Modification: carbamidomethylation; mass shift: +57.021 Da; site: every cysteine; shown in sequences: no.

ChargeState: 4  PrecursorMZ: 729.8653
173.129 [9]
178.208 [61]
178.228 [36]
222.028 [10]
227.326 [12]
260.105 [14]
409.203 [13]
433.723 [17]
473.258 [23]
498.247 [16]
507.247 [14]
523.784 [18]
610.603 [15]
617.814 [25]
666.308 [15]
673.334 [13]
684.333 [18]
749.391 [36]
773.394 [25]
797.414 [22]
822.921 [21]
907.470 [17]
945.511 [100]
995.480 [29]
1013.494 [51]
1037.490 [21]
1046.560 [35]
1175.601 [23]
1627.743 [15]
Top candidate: SSVSHSVLSEMQVIEQETPVSAK(+114.04)SSR (0.90)
PTMs: a diglycine remnant of ubiquitin on K23
Chemical formula: C120H202N36O46S
Precursor mass error: +0.9 ppm
Bond coverage: 9 of 25
Organism: Homo sapiens
Precursor neutral mass: 2915.432 Da
Residues whose order the peaks leave open: S1-V7, S9-E10, M11-Q12, I14-Q16, P19-V20, S21-R26
Peaks accounted for:
945.511  y8
1013.494  b10
749.391  y6
1046.560  y9
995.480  b10-H2O
773.394  y13++
1175.601  y10
473.258  y8++
797.414  b8
822.921  y14++
523.784  y9++
684.333  b7
433.723  b9-H2O++
498.247  b10-H2O++
507.247  b10++
260.105  int MQ

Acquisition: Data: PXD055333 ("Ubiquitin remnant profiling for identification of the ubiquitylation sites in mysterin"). The material is from Homo sapiens. HEK293T lysates trypsin-digested; K-ε-GG ubiquitin remnant peptides enriched (PTMScan kit); EASY-nLC 1200 C18 120-min gradient; Orbitrap Fusion Lumos DDA, HCD 30%. For digestion, trypsin was used. The spectra come from Orbitrap Fusion Lumos, and fragmentation was by HCD.